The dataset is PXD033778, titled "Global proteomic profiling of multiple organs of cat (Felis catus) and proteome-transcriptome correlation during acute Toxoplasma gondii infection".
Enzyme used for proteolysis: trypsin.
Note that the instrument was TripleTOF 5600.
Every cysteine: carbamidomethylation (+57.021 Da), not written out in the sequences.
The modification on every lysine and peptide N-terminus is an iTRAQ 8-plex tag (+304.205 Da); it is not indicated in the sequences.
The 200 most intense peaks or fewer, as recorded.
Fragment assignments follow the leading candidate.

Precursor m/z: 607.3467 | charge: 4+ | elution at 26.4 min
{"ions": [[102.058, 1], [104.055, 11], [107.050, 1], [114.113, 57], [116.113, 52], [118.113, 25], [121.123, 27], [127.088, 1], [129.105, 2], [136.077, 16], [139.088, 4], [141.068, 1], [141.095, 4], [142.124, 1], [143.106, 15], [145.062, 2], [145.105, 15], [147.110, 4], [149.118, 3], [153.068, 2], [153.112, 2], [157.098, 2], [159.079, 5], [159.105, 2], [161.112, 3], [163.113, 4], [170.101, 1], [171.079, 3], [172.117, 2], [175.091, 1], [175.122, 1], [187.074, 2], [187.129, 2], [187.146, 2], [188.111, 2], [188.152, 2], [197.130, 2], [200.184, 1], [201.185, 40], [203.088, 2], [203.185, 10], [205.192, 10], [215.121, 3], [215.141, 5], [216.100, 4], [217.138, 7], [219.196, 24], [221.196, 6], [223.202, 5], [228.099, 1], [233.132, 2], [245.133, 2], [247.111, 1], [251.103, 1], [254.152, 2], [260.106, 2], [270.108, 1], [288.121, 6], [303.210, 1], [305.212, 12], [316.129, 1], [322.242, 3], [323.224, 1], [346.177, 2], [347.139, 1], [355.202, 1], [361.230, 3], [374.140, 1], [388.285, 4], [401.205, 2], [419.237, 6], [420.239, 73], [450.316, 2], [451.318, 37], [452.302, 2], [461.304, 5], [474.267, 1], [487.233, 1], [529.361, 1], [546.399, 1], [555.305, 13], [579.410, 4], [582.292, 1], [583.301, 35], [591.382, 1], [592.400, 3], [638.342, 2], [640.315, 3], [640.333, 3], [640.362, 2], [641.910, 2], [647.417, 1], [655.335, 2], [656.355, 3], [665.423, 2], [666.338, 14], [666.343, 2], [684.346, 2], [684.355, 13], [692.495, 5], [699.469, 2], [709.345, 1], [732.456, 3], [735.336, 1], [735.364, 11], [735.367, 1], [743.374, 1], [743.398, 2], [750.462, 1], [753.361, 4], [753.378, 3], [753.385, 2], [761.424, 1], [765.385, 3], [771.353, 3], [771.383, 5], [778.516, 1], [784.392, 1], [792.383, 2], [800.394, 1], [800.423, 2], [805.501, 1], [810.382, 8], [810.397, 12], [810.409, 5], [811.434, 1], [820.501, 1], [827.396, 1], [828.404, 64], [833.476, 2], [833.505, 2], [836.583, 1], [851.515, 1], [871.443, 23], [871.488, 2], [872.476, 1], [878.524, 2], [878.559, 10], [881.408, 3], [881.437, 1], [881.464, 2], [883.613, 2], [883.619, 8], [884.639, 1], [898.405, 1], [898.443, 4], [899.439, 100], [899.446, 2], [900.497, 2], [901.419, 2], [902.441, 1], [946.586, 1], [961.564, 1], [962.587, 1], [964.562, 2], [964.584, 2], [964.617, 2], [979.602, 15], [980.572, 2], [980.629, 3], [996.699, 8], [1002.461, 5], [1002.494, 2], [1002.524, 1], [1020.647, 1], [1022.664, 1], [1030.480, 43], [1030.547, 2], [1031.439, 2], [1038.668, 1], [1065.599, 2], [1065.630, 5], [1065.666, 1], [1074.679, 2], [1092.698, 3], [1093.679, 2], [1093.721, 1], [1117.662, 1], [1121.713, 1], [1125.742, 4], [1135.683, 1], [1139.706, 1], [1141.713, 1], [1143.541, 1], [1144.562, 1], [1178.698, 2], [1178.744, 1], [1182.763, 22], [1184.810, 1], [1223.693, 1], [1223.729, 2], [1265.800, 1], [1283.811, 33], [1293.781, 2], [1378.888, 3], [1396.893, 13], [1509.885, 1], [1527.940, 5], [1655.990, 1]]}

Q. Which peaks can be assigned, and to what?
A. 451.318 = y1 +K | 883.619 = y2 +K | 996.699 = y3 +L | 1125.742 = y4 +E | 1182.763 = y5 +G | 1283.811 = y6 +T | 1396.893 = y7 +L | 1527.940 = y8 +M | 1655.990 = y10 +GA | 420.239 = b1 +D | 583.301 = b2 +Y | 684.355 = b3 +T | 771.383 = b4 +S | 828.404 = b5 +G | 899.439 = b6 +A | 1030.480 = b7 +M | 1265.800 = y6-H2O | 1378.888 = y7-H2O | 666.338 = b3-H2O | 753.378 = b4-H2O | 810.397 = b5-H2O | 881.437 = b6-H2O | 555.305 = a2 | 656.355 = a3 | 871.443 = a6 | 145.062 = internal SG | 217.138 = internal ML-CO | 245.133 = internal ML | 260.106 = internal GAM | 270.108 = internal TGE-H2O | 288.121 = internal TGE | 346.177 = internal MLT | 347.139 = internal SGAM | 401.205 = internal LTGE | 732.456 = internal GELK | 104.055 = immonium M | 136.077 = immonium Y | 305.212 = intact tag | 114.113 = reporter ion | 116.113 = reporter ion | 118.113 = reporter ion

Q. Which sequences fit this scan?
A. DYTSGAMLTGELKK
Match probability: 99%
Alternative assignments: none found

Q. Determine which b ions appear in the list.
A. b1, b2, b3, b4, b5, b6 and b7.

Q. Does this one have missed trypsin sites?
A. Missed after K13; count 1.

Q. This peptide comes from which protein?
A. Tryptophan--tRNA ligase, cytoplasmic (WARS1, A0ABI7XNA1), residues 424 to 437.

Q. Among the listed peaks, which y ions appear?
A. y1, y2, y3, y4, y5, y6, y7, y8 and y10.